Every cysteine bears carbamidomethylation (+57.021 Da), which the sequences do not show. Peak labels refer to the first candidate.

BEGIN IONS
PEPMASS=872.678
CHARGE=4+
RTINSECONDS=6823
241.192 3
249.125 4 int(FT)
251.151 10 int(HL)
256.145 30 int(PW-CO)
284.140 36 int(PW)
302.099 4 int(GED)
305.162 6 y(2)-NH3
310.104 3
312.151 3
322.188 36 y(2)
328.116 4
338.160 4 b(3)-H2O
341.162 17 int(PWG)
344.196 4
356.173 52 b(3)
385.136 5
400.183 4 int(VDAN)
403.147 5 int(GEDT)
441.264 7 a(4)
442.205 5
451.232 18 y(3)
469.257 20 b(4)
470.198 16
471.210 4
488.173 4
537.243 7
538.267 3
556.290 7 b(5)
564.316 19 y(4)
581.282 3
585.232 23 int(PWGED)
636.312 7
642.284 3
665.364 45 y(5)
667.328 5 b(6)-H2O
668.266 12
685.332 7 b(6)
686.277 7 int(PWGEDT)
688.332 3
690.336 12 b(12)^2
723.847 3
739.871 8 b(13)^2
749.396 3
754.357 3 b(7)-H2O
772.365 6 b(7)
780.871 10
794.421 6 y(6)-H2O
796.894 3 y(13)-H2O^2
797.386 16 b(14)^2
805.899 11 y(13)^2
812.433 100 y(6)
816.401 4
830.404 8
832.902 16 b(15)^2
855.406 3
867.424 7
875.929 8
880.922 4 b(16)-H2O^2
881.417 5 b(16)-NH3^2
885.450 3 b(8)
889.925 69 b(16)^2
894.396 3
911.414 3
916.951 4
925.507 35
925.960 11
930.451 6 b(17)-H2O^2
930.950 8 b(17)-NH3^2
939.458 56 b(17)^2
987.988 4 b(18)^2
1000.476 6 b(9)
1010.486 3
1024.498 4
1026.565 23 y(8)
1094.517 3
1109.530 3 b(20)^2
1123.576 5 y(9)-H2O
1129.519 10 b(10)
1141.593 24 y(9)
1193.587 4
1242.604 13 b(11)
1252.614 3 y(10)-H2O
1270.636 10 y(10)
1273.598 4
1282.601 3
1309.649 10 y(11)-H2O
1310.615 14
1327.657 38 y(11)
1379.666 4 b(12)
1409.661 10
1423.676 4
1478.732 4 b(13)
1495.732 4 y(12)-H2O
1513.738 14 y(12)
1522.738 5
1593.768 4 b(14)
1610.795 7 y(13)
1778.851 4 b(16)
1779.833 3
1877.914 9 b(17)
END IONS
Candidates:
  FAHLSESLDEIHVDANVPWGEDTLFTLEFR (0.99)
Modifications: none
Chemical formula: C159H231N39O50
Bonds covered: 25 of 29
Source protein: Fascin (A0A8R2M300)
Taxon: Bombyx mori
Measured neutral mass: 3486.683 Da

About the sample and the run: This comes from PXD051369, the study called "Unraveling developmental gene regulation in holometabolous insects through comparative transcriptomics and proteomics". Sample source (organism): Bombyx mori. The sample: material: whole animal; time: pupa, day 3 post-pupation; stage: pupa. Proteins were subjected to digestion with trypsin. Acquisition: HCD on Orbitrap Exploris 480.